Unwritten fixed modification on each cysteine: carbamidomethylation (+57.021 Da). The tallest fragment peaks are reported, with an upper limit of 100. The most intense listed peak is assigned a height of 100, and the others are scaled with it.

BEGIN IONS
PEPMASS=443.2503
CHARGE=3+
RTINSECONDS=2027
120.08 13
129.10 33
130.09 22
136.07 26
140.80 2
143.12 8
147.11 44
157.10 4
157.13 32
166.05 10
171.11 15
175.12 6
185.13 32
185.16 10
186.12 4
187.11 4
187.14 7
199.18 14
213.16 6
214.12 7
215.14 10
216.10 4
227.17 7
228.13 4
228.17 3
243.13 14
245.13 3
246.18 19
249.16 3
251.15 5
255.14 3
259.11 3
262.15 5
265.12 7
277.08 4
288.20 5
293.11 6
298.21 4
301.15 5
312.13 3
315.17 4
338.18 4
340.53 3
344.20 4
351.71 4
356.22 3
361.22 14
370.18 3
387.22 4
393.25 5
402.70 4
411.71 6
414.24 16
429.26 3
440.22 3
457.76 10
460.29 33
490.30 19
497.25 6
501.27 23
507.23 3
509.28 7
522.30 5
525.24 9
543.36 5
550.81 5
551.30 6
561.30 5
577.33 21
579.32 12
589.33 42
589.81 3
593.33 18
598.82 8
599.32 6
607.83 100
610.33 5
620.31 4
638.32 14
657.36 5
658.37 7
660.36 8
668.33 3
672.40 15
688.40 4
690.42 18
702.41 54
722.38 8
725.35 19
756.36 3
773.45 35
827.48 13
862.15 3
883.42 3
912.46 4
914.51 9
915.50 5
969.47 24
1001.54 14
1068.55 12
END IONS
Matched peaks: 147.11: y1 +K, 246.18: y2 +V, 393.25: y3 +F, 490.30: y4 +P, 577.33: y5 +S, 690.42: y6 +I, 827.48: y7 +H, 914.51: y8 +S, 457.76: y8 2+, 1001.54: y9 +S, 550.81: y10 2+ +V, 579.32: y11 2+ +G, 607.83: y12 2+ +G, 171.11: b2 +IG, 228.13: b3 +G, 414.24: b5 +VS, 501.27: b6 +S, 638.32: b7 +H, 129.10: y1-H2O, 130.09: y1-NH3, 672.40: y6-H2O, 598.82: y12-H2O 2+, 599.32: y12-NH3 2+, 620.31: b7-H2O, 143.12: a2, 214.12: int(GGV), 301.15: int(GGVS), 312.13: int(SSH), 338.18: int(SHI), 344.20: int(PFV), 120.08: F immonium
Peptide candidates: {"IGGVSSHISPFVK": "almost certain, 99%"}
Modified residues: none
Molecular formula: C61H98N16O17
Calculated mass: 1326.7296 Da
Error: -0.4 ppm
Share of listed intensity explained: 44%
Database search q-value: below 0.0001

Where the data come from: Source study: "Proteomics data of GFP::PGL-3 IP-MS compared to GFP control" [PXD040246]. organism=Caenorhabditis elegans. Conditions of this sample: material: embryos; treatment: heat stress (26 °C); extract: GFP-Trap immunoprecipitation. Proteolysis was carried out with trypsin. Acquired on Orbitrap Exploris 480 with HCD.